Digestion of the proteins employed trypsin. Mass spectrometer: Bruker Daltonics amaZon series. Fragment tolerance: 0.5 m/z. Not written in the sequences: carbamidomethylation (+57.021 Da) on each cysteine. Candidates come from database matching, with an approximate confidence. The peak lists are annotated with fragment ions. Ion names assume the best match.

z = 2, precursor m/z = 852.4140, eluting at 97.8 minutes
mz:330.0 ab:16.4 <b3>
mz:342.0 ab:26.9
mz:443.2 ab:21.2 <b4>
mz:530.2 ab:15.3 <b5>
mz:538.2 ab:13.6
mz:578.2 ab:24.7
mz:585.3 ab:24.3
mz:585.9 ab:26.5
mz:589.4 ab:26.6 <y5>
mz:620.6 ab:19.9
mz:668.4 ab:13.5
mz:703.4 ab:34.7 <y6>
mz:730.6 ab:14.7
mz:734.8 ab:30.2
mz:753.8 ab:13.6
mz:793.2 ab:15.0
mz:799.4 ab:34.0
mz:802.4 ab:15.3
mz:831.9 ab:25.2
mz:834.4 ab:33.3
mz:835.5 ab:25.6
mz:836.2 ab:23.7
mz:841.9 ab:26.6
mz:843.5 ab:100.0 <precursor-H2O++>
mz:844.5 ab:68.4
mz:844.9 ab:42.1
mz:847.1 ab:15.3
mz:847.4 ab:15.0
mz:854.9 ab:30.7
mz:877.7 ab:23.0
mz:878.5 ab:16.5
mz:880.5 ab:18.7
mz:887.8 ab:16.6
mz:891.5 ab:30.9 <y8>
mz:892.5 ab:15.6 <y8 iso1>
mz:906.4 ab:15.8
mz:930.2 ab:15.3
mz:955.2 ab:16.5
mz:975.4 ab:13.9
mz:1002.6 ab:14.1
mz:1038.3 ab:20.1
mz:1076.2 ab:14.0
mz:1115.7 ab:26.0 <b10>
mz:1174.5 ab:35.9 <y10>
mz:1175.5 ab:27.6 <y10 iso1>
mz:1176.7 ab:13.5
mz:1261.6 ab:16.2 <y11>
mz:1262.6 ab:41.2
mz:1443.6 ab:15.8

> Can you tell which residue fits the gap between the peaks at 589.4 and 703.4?
A residue mass of 114.0, that of asparagine (N), matches the observed gap of 114.0.

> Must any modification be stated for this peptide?
No, nothing to report.

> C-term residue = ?
Arginine (R).

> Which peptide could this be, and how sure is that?
TPMISPWSTNPDTTR - 99%